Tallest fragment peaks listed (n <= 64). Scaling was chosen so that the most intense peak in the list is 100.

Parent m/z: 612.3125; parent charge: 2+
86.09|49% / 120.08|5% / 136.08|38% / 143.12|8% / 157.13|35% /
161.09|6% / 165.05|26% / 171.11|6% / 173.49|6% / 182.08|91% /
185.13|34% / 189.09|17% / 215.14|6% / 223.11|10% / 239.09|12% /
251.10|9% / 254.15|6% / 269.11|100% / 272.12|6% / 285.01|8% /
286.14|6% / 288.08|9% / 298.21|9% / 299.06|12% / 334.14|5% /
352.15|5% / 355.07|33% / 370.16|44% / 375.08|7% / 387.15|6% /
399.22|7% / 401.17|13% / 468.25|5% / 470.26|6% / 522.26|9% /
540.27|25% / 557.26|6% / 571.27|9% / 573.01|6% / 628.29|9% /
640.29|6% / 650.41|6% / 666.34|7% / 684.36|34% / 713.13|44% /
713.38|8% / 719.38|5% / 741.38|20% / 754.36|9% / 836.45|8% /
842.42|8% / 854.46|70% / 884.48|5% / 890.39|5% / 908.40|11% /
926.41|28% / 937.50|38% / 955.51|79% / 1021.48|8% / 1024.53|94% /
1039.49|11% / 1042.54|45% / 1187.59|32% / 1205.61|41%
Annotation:
269.11  y2
1024.53  b11-H2O
182.08  y1
955.51  b10
854.46  b9
86.09  imm L/I
1042.54  b11
370.16  y3
937.50  b10-H2O
136.08  imm Y
157.13  a2
185.13  b2
684.36  b7
926.41  y9
540.27  y5
741.38  b8
189.09  internal-TS
401.17  internal-IGDD
1039.49  y10
908.40  y9-H2O
522.26  y5-H2O
298.21  b3
754.36  y7
251.10  y2-H2O
288.08  internal-GDD
143.12  internal-IG-CO
836.45  b9-H2O
1021.48  y10-H2O
399.22  internal-LIGD
666.34  b7-H2O
171.11  internal-IG
272.12  internal-DVG
215.14  internal-LT
161.09  internal-TS-CO
387.15  internal-GDDV
286.14  internal-IGD
470.26  b5
352.15  y3-H2O
Matches: {"ALIGDDVGLTSY": "99%"}
Mods: none; Mass error: +1.9 ppm; Matched intensity: 76%; From protein: Nuclear cap-binding protein subunit 3 (NCBP3, Q53F19); Protein positions: 317-328; Taxon: Homo sapiens; Order taken from the database: A1-L2, G4-D5, D6-V7

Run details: Organism of origin: Homo sapiens. The experiment did not involve protease digestion of the sample. MS instrument: Orbitrap Fusion.